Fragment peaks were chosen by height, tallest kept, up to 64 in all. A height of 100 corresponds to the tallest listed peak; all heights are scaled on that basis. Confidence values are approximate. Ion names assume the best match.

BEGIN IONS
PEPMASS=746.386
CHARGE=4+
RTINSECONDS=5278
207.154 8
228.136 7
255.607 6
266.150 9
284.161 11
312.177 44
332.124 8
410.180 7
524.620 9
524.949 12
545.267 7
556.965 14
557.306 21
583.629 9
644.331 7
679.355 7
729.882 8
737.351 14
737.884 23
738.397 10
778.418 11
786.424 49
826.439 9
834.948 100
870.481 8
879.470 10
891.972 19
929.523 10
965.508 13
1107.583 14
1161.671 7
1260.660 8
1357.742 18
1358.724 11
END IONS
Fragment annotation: 228.136: b2 | 266.150: internal PPA | 284.161: internal VPS | 312.177: y2 | 410.180: y3-NH3 | 524.620: y14(3+) | 556.965: y15(3+) | 737.884: y13(2+) | 738.397: y20(3+) | 786.424: y14(2+) | 826.439: y15-NH3(2+) | 834.948: y15(2+) | 891.972: y16(2+) | 965.508: b18(2+)
ID: LNEQEGVPSVFNPPPARPLQVNTADHR (90%)
Mods: none
Molecular formula: C130H204N40O41
Intensity explained: 61%
Bonds covered: 8 of 26
Protein match: FAS-associated factor 2 (Faf2, Q3TDN2)
Position in protein: 51-77
Species: Mus musculus
Precursor neutral mass: 2981.515 Da
Residues the ladder does not order: L1-N2, E3-V7, P8-F11, P15-P18, L19-D25, H26-R27

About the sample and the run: Sample organism: Mus musculus. Digestion of the proteins employed trypsin. The peptide ions were fragmented by HCD; the mass spectrometer was Orbitrap Exploris 480.